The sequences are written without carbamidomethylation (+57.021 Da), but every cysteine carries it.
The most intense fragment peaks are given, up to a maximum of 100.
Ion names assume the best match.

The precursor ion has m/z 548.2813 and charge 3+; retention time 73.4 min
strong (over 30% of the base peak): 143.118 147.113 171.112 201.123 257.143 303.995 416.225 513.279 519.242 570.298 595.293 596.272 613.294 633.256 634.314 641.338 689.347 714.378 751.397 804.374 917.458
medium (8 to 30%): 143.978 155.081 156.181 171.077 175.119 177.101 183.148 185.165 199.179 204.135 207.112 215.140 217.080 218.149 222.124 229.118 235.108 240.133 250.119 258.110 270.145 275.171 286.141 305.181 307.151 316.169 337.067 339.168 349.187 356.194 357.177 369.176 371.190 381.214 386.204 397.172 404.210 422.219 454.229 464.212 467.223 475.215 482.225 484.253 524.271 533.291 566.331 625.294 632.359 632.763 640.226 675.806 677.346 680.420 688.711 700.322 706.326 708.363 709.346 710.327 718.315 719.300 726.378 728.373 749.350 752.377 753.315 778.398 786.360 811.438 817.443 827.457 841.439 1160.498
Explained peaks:
147.113,y1 +K
275.171,y2 +Q
404.210,y3 +E
519.242,y4 +D
689.347,y6 +GL
804.374,y7 +D
917.458,y8 +L
356.194,b3 +QQV
484.253,b4 +Q
613.294,b5 +E
726.378,b6 +L
386.204,y3-H2O
786.360,y7-H2O
339.168,b3-NH3
467.223,b4-NH3
596.272,b5-NH3
708.363,b6-H2O
709.346,b6-NH3
286.141,internal-LDG
357.177,internal-VQE
371.190,internal-QEL
Proposed peptide: QQVQELLDGLDEQK
Match confidence: secure, 99%
Other possibilities: none close
Elemental formula: C69H115N19O27
Precursor mass error: +0.7 ppm
Explained intensity: 27%
Bonds covered: 10 of 13

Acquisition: The sample was obtained from Bos taurus. Experimental condition: material: testes parenchyma. Digestion: trypsin. Mass spectrometer Q Exactive, fragmentation HCD.